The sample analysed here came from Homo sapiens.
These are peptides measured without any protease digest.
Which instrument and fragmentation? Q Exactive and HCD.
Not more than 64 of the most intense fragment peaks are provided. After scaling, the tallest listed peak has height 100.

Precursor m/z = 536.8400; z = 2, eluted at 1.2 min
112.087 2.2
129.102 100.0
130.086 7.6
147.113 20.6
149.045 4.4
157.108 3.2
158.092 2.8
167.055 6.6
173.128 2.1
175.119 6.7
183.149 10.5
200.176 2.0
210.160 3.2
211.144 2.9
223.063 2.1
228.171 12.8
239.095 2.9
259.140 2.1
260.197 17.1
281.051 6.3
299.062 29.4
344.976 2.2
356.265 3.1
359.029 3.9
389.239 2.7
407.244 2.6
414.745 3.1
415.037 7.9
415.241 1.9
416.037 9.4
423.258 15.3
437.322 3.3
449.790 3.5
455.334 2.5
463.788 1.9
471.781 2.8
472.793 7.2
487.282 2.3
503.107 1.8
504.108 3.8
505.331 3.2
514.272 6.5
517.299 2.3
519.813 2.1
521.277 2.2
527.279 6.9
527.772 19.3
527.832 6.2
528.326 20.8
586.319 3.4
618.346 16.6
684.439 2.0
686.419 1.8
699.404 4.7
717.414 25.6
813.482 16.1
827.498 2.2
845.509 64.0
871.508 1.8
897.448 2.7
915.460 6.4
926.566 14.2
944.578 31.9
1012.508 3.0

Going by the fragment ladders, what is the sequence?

The precursor ion (m/z 536.8400, charge 2+) has a neutral mass of 1071.665 Da.

y ions: C-terminus first, starting mass water plus a proton (19.018):
y1 147.113: +128.095 = K
y2 260.197: +113.084 = L/I
y3 389.239: +129.042 = E
y4 517.299: +128.060 = Q
y5 618.346: +101.047 = T
y6 717.414: +99.068 = V
y7 845.509: +128.095 = K
y8 944.578: +99.069 = V
Remaining mass between the last y ion and MH+: 128.09 = K

From a start of one proton (1.007), the b ions read from the N-terminal end:
b2 228.171: +227.164 = possibly K + V (order not shown)
b3 356.265: +128.094 = K
b4 455.334: +99.069 = V
b6 684.439: +229.105 = possibly Q + T (order not shown)
b7 813.482: +129.043 = E
b8 926.566: +113.084 = L/I
Step from the last b ion to MH+ less water: 128.10 = K

Result: KVKVTQELK, 1071.665 Da (calculated). Note that the steps do not separate L from I.

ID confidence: secure, 99%
Peak annotations: 147.113 = y1, 260.197 = y2, 389.239 = y3, 517.299 = y4, 618.346 = y5, 717.414 = y6, 845.509 = y7, 423.258 = y7 2+, 944.578 = y8, 472.793 = y8 2+, 228.171 = b2, 356.265 = b3, 455.334 = b4, 684.439 = b6, 813.482 = b7, 407.244 = b7 2+, 926.566 = b8, 463.788 = b8 2+, 129.102 = y1-H2O, 130.086 = y1-NH3, 699.404 = y6-H2O, 827.498 = y7-H2O, 414.745 = y7-NH3 2+, 210.160 = b2-H2O, 211.144 = b2-NH3, 437.322 = b4-H2O, 200.176 = a2, 527.832 = precursor-H2O 2+, 528.326 = precursor-NH3 2+